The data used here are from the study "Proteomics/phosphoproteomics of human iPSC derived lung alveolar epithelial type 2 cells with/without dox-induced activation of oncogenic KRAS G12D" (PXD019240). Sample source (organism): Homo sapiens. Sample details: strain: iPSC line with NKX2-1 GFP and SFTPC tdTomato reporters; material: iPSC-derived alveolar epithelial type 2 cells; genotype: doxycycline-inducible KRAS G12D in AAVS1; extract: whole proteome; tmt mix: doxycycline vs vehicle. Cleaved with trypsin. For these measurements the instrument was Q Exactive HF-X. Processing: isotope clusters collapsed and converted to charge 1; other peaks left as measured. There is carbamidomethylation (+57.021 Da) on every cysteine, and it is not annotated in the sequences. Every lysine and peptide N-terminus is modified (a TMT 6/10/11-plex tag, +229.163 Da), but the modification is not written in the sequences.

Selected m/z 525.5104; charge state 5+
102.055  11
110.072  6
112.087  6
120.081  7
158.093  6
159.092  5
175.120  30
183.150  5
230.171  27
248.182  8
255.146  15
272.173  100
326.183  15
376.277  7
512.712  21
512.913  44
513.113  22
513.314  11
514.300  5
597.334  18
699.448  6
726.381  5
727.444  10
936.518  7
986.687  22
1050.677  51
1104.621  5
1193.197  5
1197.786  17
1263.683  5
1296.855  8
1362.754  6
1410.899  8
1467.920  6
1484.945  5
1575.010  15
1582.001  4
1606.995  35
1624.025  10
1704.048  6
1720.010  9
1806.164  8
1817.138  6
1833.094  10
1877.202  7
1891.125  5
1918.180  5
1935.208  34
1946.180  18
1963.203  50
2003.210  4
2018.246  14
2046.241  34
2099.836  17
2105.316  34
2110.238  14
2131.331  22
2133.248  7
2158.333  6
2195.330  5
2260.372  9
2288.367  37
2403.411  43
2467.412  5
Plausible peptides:
* RGNGLIKVNGRPLEM(ox)IEPR, probability 99%
Modified residues: oxidation on M15
Formula: C108[13C]8H201N33[15N]2O31S
Calculated mass: 2622.5158 Da
Cleavages seen: 10 of 18
Protein: Small ribosomal subunit protein uS9 (RPS16, P62249)
Position in protein: 27-45
Organism: Homo sapiens
Matched peaks:
- imm E, 102.055
- imm R-NH3, 112.087
- y1-NH3, 158.093
- y1, 175.120
- cleaved tag, 230.171
- y2-NH3, 255.146
- y2, 272.173
- prec-CH4SO^5, 512.712
- prec-CH4SO^5 13C, 512.913
- prec-CH4SO^5 13C2, 513.113
- prec-CH4SO^5 13C3, 513.314
- y4, 514.300
- b4-NH3, 597.334
- a5, 699.448
- y6-CH4SO, 726.381
- b5, 727.444
- y8-CH4SO, 936.518
- b7, 1197.786
- y11-CH4SO, 1263.683
- b8, 1296.855
- y12-CH4SO, 1362.754
- b9, 1410.899
- b10, 1467.920
- b11-NH3, 1606.995
- b11, 1624.025
- b12-NH3, 1704.048
- y13-CH4SO, 1720.010
- b13-NH3, 1817.138
- y14-CH4SO, 1833.094
- a14, 1935.208
- b14-NH3, 1946.180
- b14, 1963.203
- y16-CH4SO, 2003.210
- b15-CH4SO, 2046.241
- b15, 2110.238
- b17-CH4SO, 2288.367